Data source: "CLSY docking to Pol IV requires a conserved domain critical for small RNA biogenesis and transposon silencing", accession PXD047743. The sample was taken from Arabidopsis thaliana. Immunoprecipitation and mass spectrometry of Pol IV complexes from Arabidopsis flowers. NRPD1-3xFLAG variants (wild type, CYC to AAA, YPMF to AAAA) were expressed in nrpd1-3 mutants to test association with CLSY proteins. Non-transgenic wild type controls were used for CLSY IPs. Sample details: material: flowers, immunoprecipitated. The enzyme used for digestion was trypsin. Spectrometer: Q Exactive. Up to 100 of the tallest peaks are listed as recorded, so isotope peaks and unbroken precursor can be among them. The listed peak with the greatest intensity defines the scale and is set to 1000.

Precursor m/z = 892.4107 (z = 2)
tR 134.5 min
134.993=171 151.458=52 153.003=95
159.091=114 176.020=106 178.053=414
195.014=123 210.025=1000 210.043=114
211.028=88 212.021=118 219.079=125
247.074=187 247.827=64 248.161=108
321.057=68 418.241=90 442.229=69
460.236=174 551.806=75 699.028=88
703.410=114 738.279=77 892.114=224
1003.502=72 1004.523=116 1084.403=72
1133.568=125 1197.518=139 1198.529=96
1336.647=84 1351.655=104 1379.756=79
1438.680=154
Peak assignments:
418.241,y4
703.410,y7
1004.523,y10
1133.568,y11
1351.655,y13
1438.680,y14
247.074,b2
219.079,a2
Assignment: DMVSSMESDVATIGSVR
Certainty: 90%
Mods: none
Monoisotopic mass: 1782.8128 Da
Bond coverage: 7 of 16
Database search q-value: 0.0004
Precursor neutral mass: 1782.807 Da